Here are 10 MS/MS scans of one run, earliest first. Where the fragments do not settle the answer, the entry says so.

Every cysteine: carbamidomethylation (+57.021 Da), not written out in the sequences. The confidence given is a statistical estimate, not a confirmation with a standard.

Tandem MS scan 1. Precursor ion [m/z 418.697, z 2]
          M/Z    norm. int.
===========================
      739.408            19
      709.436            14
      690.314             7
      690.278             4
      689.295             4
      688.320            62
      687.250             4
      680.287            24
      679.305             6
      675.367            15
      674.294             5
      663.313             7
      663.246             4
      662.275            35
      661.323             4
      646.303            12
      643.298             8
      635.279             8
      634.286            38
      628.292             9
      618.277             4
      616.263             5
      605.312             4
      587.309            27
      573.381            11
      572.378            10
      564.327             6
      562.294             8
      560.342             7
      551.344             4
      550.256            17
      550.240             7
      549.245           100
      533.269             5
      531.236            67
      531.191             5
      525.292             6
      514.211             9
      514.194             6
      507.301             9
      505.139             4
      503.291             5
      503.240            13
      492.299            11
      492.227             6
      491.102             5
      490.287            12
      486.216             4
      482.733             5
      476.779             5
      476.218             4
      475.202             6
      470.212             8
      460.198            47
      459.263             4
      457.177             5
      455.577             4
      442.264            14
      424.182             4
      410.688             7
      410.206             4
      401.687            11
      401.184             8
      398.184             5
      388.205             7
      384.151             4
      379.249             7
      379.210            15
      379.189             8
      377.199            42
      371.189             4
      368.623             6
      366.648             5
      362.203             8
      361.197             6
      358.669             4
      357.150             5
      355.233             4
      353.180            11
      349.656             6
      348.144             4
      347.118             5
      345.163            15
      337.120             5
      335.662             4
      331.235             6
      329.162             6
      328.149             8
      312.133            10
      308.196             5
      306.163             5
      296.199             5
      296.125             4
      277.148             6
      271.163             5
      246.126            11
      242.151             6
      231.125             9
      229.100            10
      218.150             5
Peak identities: 306.16 is y2+, 328.15 is b3-NH3+, 353.18 is y6++, 377.20 is y3+, 460.20 is b4+, 475.20 is y4-NH3+, 492.23 is y4+, 503.24 is a5+, 514.21 is b5-NH3+, 531.24 is b5+, 549.25 is y5+, 634.29 is a6+, 662.28 is b6+, 688.32 is y6-NH3+
Potential peptides: {"MRGDAMR": "90%"}
Modifications: none
Monoisotopic mass: 835.3793 Da
Bonds covered: 6 of 6

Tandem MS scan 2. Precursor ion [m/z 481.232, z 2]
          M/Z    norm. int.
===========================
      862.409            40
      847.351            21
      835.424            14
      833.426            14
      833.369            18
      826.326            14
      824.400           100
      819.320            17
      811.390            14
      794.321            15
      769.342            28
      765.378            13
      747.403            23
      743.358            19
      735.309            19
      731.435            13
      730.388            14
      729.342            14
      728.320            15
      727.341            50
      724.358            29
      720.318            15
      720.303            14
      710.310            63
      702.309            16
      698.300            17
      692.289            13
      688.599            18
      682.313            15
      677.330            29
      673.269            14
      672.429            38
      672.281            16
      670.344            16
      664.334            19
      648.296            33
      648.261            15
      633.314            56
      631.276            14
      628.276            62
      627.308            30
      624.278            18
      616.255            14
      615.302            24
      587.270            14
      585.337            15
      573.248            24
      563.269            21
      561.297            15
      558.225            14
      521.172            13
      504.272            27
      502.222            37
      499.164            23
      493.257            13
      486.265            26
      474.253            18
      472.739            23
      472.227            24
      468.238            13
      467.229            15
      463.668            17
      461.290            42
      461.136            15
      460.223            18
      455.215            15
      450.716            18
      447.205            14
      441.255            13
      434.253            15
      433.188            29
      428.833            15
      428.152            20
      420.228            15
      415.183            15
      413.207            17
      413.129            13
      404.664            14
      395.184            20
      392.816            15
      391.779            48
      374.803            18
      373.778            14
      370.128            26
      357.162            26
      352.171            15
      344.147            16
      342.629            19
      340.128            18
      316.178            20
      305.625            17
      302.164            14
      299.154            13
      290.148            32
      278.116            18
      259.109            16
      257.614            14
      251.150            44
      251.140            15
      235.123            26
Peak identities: 235.12 is b2+, 316.18 is b3-H2O+, 468.24 is y4+, 472.23 is precursor-H2O++, 628.28 is y5+, 710.31 is b6-H2O+, 727.34 is y6+, 728.32 is b6+, 824.40 is y7+
Potential peptides: {"HPVCFSSK": "80%"}

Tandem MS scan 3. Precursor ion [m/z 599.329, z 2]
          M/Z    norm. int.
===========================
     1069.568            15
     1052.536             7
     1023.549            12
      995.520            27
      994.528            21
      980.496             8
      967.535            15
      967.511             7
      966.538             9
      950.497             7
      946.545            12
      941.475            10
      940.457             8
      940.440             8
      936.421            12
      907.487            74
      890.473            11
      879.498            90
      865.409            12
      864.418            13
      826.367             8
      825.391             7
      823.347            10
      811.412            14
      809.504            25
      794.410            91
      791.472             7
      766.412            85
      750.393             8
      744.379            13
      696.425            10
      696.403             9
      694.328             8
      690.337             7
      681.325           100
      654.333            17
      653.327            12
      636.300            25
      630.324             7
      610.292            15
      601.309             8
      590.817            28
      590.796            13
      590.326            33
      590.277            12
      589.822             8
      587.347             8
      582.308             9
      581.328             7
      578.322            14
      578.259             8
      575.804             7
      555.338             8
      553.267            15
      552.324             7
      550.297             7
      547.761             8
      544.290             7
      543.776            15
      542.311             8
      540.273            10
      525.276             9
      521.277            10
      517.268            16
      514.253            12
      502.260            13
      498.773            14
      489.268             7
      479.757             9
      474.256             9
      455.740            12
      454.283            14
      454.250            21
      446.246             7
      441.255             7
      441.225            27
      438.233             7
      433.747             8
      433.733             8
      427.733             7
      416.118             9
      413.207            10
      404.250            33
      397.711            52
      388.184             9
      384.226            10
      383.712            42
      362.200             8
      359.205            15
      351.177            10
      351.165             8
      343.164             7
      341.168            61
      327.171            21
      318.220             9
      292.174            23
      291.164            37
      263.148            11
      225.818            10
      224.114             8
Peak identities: 291.16 is y3+, 341.17 is b7++, 397.71 is b8++, 404.25 is y4+, 454.25 is b9++, 517.27 is b11-H2O++, 521.28 is y11++, 525.28 is a5+, 553.27 is b5+, 590.33 is precursor-H2O++, 590.82 is precursor-NH3++, 610.29 is b6+, 653.33 is a7+, 681.33 is b7+, 766.41 is a8+, 794.41 is b8+, 879.50 is a9+, 890.47 is b9-NH3+, 907.49 is b9+, 966.54 is a10+, 994.53 is b10+, 1023.55 is y11-H2O+
Potential peptides: {"RMGHAGAIISGK": "80%"}

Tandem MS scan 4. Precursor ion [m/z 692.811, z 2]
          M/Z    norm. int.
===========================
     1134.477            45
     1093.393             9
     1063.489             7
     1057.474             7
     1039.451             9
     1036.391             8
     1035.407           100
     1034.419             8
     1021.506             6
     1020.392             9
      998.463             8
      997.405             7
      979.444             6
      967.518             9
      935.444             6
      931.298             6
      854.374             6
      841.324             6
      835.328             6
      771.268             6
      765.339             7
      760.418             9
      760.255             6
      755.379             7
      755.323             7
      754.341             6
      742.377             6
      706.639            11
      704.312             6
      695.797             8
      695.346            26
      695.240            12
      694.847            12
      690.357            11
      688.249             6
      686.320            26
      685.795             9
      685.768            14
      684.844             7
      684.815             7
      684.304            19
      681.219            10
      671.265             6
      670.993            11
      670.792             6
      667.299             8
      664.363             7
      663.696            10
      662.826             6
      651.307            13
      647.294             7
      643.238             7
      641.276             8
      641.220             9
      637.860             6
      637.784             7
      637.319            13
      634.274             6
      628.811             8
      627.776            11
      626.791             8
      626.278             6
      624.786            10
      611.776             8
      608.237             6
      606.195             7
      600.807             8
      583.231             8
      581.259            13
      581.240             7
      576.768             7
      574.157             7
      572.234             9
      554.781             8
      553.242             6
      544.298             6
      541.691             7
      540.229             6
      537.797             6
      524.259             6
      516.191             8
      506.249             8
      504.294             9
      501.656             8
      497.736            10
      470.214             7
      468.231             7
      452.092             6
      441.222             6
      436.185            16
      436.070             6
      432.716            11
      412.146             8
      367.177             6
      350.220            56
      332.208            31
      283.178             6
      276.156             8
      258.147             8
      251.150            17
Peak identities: 251.15 is b2+, 332.21 is b3-H2O+, 350.22 is b3+, 504.29 is b5+, 553.24 is b10-H2O++, 684.30 is precursor-NH3++, 1035.41 is y9+, 1134.48 is y10+
Potential peptides: {"HLVPGSEDQCDK": "45%"}

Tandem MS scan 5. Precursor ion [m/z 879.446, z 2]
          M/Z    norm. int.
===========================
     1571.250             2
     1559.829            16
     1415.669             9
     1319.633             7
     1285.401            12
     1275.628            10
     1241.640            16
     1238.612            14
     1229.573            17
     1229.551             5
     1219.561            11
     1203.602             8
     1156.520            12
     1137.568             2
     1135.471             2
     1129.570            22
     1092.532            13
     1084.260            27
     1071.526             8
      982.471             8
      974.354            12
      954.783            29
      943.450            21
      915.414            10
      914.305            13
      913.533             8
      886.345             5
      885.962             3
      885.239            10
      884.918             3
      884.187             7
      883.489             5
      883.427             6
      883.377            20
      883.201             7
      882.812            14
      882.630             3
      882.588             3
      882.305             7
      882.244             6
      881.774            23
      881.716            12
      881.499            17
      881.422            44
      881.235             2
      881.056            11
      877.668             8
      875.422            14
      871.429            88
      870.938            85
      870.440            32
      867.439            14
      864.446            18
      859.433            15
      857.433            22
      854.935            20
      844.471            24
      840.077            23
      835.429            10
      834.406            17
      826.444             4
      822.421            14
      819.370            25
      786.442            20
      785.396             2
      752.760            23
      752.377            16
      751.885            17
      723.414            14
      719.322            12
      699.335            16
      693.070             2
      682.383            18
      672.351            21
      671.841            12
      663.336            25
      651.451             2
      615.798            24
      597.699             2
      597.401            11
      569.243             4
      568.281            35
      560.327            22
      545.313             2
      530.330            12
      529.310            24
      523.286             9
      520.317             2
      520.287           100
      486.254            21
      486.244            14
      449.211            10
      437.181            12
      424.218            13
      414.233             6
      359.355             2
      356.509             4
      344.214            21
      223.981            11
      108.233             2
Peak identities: no ion series assigned
Potential peptides: none found

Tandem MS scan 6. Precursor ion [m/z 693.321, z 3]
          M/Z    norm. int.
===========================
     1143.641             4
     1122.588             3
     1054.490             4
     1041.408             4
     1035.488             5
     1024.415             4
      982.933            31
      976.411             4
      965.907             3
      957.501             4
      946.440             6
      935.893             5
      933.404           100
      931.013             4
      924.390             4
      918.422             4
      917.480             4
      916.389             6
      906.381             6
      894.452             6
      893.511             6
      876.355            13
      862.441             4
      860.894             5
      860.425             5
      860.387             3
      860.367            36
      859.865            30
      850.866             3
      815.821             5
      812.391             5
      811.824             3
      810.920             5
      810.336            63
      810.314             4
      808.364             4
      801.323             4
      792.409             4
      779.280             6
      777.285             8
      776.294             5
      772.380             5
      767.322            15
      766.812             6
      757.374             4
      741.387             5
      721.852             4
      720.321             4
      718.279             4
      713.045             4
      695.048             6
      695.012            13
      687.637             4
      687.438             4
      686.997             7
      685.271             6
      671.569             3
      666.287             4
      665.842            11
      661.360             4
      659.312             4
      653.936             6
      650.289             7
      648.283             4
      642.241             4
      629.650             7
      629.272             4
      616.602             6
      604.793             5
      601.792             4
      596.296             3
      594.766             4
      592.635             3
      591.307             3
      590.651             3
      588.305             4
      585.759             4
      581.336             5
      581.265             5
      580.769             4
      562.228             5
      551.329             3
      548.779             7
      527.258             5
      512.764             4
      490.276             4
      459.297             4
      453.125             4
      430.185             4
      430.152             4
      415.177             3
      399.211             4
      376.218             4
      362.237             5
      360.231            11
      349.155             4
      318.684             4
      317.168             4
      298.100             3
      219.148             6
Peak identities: no ion series assigned
Potential peptides: none found

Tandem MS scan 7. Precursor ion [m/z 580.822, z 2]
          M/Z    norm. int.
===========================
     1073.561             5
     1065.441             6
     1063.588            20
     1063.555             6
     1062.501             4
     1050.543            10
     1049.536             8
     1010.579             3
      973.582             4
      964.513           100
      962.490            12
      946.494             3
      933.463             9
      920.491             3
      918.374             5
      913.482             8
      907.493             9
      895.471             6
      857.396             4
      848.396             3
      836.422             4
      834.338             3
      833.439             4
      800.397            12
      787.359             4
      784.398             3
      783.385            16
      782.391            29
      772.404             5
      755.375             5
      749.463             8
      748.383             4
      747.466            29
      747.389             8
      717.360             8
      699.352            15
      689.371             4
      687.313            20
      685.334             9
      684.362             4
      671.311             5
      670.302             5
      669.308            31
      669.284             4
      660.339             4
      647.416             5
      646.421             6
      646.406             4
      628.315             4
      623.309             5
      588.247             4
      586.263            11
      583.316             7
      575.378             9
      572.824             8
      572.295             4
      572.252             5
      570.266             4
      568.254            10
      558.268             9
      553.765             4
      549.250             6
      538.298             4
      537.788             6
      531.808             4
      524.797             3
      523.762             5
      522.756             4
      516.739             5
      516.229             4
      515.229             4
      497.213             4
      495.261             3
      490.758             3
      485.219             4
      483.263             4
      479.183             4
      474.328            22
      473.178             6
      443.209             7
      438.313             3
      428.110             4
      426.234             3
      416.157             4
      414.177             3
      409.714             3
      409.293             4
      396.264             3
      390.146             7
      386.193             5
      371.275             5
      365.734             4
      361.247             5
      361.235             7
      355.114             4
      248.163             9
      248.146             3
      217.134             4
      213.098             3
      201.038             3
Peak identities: no ion series assigned
Potential peptides: no confident match

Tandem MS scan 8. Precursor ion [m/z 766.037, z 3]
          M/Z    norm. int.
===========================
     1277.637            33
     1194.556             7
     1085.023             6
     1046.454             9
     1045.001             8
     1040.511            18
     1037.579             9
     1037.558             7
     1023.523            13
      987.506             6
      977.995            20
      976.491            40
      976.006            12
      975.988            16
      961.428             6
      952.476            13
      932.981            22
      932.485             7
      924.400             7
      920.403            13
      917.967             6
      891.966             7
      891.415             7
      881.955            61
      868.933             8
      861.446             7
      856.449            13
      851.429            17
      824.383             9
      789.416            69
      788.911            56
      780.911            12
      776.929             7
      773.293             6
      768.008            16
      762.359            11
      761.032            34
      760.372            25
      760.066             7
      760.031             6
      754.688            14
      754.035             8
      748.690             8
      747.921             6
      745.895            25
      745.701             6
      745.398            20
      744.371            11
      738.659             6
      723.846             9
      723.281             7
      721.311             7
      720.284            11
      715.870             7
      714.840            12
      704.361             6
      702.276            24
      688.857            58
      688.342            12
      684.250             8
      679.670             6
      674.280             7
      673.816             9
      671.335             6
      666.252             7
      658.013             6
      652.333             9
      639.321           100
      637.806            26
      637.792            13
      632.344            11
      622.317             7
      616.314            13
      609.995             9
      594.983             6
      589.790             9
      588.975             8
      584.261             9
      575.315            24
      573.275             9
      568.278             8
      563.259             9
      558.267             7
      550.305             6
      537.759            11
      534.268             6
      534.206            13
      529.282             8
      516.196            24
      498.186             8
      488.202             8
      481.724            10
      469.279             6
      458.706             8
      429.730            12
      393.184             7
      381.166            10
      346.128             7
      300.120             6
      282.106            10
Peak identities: 537.76 is b10++, 563.26 is b5+, 573.28 is b11++, 575.32 is y5+, 704.36 is y6+, 714.84 is b14-NH3++, 760.03 is precursor-H2O+++, 760.37 is precursor-NH3+++, 824.38 is b8+, 851.43 is y7+, 952.48 is y8+, 961.43 is b9+, 976.49 is y18-H2O++, 1023.52 is y9+
Potential peptides: {"NPDHVGGFHLAQATFEGIETR": "90%"}
Modifications: none
Monoisotopic mass: 2295.1032 Da
Bonds covered: 10 of 20

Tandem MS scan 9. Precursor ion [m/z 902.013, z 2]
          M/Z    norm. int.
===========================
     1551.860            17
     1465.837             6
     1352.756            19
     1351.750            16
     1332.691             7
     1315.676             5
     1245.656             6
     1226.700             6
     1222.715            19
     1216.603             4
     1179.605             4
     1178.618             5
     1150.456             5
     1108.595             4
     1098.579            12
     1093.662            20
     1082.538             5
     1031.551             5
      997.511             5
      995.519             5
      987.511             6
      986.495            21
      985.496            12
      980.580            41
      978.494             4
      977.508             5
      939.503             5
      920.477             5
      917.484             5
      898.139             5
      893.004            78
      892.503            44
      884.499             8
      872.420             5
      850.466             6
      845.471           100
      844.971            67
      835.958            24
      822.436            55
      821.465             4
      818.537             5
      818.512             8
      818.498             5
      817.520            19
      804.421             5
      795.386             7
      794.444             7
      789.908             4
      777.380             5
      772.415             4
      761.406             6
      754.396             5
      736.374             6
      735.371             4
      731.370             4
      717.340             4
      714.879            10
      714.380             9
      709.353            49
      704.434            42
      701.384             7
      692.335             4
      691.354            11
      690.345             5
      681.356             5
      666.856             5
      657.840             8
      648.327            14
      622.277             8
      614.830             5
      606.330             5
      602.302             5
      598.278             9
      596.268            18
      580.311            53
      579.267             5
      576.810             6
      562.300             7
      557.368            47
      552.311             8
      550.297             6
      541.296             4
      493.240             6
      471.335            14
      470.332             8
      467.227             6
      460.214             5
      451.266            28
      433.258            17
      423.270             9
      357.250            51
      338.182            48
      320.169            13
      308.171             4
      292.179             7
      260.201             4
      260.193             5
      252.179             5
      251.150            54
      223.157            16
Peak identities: 223.16 is a2+, 251.15 is b2+, 260.19 is y2+, 320.17 is b3-H2O+, 338.18 is b3+, 357.25 is y3+, 423.27 is a4+, 433.26 is b4-H2O+, 451.27 is b4+, 467.23 is internal HSLE, 470.33 is y4+, 552.31 is a5+, 557.37 is y5+, 562.30 is b5-H2O+, 580.31 is b5+, 657.84 is b11-H2O++, 666.86 is b11++, 681.36 is a6+, 691.35 is b6-H2O+, 704.43 is y6+, 709.35 is b6+, 714.38 is b12-H2O++, 714.88 is b12-H2O++ 13C, 794.44 is a7+, 804.42 is b7-H2O+, 817.52 is y7+, 822.44 is b7+, 835.96 is y14-H2O++, 844.97 is y14++, 845.47 is y14++ 13C, 892.50 is precursor-H2O++, 893.00 is precursor-NH3++, 980.58 is y8+, 985.50 is b8+, 986.50 is b8+ 13C, 1093.66 is y9+, 1098.58 is b9+, 1222.72 is y10+, 1245.66 is b10+, 1332.69 is b11+, 1351.75 is y11+, 1352.76 is y11+ 13C, 1551.86 is y13+
Potential peptides: {"IHSLEEIYLFSLPIK picked at isotope +1": "90%"}
Modifications: none
Monoisotopic mass: 1801.0026 Da
Bonds covered: 13 of 14

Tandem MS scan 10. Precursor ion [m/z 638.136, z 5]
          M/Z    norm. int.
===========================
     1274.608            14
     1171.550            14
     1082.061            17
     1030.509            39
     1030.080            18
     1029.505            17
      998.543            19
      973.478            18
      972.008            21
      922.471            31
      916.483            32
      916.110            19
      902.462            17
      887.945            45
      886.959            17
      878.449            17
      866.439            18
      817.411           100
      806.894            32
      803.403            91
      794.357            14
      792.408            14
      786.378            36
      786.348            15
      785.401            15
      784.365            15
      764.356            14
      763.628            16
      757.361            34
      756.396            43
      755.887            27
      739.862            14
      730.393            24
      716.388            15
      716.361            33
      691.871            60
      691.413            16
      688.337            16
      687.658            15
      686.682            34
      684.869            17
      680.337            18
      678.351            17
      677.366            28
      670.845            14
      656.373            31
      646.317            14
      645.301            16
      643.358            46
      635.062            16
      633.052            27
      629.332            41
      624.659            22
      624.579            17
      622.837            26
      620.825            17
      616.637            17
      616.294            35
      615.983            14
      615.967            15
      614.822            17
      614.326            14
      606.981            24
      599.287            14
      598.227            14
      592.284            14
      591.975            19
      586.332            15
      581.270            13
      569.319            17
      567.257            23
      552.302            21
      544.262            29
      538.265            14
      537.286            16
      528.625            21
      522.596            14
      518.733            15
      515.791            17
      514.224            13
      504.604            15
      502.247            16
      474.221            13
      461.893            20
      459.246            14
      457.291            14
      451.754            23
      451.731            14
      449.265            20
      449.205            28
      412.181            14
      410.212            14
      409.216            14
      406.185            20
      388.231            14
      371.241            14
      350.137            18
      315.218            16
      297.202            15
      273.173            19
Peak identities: no ion series assigned
Potential peptides: no reliable match
Part of the spectrum fits: REIEKQEFALHEVYAVDVLVSSGEGKPR (5+), giving 457.29 is y4+, 586.33 is y5+, 656.37 is b5+, 817.41 is y8+, 916.48 is y9+

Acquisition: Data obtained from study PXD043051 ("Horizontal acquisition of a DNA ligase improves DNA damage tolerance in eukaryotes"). Sample organism: Adineta vaga. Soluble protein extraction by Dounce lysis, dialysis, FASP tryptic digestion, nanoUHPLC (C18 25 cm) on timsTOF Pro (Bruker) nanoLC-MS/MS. Sample details: material: whole animal soluble protein extract. Digested with trypsin. The spectra were recorded on timsTOF Pro.